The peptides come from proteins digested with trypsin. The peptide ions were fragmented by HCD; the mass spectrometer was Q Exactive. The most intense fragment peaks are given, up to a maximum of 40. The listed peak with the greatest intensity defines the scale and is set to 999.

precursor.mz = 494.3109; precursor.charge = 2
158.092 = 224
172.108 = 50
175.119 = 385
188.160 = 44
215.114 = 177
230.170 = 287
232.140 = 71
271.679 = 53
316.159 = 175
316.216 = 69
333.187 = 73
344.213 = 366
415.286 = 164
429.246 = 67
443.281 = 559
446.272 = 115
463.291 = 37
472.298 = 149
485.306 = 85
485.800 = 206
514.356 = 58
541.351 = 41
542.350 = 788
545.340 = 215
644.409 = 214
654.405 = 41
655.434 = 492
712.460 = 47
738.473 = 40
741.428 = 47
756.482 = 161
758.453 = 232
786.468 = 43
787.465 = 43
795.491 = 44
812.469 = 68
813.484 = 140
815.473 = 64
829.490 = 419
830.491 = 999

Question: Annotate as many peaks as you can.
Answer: y1 +R = 175.119 | y2 +G = 232.140 | y3 +T = 333.187 | y4 +L = 446.272 | y5 +V = 545.340 | y6 +V = 644.409 | b1 +(tmt)-N = 344.213 | b2 +V = 443.281 | b3 +V = 542.350 | b4 +L = 655.434 | b5 +T = 756.482 | y1-NH3 = 158.092 | y2-NH3 = 215.114 | y3-NH3 = 316.159 | y4-NH3 = 429.246 | b5-H2O = 738.473 | b6-H2O = 795.491 | a1 = 316.216 | a2 = 415.286 | a3 = 514.356 | parent-H2O^2+ = 485.306 | parent-NH3^2+ = 485.800 | cleaved tag = 230.170

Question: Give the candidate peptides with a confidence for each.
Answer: (tmt)-NVVLTGR (high, 99%)

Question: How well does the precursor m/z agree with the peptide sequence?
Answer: The error is -0.3 ppm, given a calculated m/z of 494.3111.